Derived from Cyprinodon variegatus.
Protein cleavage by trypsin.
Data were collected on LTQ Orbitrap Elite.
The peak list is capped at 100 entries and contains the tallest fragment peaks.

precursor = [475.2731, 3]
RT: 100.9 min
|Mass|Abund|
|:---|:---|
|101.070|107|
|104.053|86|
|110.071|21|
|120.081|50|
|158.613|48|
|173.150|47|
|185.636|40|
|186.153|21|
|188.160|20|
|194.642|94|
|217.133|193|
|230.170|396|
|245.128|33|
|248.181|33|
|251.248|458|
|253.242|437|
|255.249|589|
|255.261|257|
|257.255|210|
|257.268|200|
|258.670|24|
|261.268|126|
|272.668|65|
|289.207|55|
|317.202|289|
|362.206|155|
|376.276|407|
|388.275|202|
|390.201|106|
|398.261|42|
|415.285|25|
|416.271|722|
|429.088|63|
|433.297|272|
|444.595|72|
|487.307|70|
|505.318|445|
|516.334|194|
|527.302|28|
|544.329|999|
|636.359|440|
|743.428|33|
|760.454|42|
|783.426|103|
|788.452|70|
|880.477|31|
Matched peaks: y(1) +K[TMT6plex] at 376.276 | y(2) +E at 505.318 | y(3) +M at 636.359 | y(4) +F at 783.426 | y(5) +P at 880.477 | b(1) +[TMT6plex]-S at 317.202 | b(2) +V at 416.271 | b(3) +Q at 544.329 | b(5) +PF at 788.452 | y(2)-H2O at 487.307 | b(2)-H2O at 398.261 | b(3)-NH3 at 527.302 | a(1) at 289.207 | a(2) at 388.275 | a(3) at 516.334 | a(5) at 760.454 | internal-PF-CO at 217.133 | internal-PF at 245.128 | imm. Q at 101.070 | imm. M at 104.053 | imm. F at 120.081 | tag ion at 230.170
Peptide call: [TMT6plex]-SVQPFMEK[TMT6plex]
Conf.: 99%
Modified residues: a TMT 6/10/11-plex tag on the N-terminus and a TMT 6/10/11-plex tag on K8; Chemical formula: C59[13C]8H108N12[15N]2O17S; Theoretical neutral mass: 1422.7947 Da; Mass error: +2.0 ppm; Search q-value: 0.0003; Measured neutral mass: 1422.797 Da; Residues the ladder does not order: none